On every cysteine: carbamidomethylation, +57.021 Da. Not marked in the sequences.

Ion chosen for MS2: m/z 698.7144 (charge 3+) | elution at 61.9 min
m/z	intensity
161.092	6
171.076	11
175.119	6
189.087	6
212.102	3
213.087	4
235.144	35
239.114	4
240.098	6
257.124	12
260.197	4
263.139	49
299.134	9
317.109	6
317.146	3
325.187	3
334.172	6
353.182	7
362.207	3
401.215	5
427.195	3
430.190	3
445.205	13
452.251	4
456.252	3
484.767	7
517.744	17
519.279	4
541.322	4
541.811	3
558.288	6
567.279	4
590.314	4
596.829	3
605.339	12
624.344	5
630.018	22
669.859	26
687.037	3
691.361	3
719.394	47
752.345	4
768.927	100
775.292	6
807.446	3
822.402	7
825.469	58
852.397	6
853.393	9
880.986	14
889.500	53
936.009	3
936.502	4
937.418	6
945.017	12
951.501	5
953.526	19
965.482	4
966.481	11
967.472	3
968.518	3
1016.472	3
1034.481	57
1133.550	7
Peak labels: 175.12 [y1]; 401.22 [y3]; 456.25 [y8²⁺]; 968.52 [y9]; 484.77 [y9²⁺]; 605.34 [y11²⁺]; 669.86 [y12²⁺]; 719.39 [y13²⁺]; 768.93 [y14²⁺]; 825.47 [y15²⁺]; 889.50 [y16²⁺]; 953.53 [y17²⁺]; 189.09 [b2]; 317.15 [b3]; 445.21 [b4]; 558.29 [b5]; 807.45 [y7-NH3]; 951.50 [y9-NH3]; 596.83 [y11-NH3²⁺]; 880.99 [y16-NH3²⁺]; 945.02 [y17-NH3²⁺]; 171.08 [b2-H2O]; 299.13 [b3-H2O]; 427.20 [b4-H2O]; 161.09 [a2]; 257.12 [internal QQ]
Peptide matches:
  STQQIVVEQIGSPIGRPER	99%
Mods: none
Calculated mass: 2093.1229 Da
Precursor mass error: -0.7 ppm
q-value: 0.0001
Protein: Large ribosomal subunit protein uL30 (rpmD, A0A3G8M686)
Protein positions: 4-22
Observed mass: 2093.121 Da
Residues whose order the peaks leave open: S1-T2, Q9-I10, S12-R16, P17-E18

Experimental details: The origin of the sample is Methylocystis hydrogenophila. Experimental condition: strain: SC2; material: cells. Proteins were proteolysed with trypsin. Instrument: Q Exactive.